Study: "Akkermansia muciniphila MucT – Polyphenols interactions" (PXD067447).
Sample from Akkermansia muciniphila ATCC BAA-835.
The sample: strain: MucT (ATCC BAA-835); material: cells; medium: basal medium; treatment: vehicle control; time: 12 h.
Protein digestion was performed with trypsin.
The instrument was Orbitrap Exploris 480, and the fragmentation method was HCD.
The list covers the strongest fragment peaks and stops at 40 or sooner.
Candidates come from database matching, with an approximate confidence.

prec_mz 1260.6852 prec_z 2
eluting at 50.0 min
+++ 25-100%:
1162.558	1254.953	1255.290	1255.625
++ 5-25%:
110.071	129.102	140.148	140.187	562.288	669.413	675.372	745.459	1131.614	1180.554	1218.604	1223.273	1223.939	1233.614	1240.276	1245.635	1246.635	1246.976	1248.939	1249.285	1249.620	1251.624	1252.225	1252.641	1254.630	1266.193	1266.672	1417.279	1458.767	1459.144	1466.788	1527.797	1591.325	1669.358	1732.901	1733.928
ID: AFTELLLPFKDNPGMTPLLQFK
Match confidence: 60%
Observed mass: 2519.356 Da
Peak labels:
y6: 745.459
y10: 1131.614
y15: 1732.901
b5: 562.288
b6: 675.372
y1-18: 129.102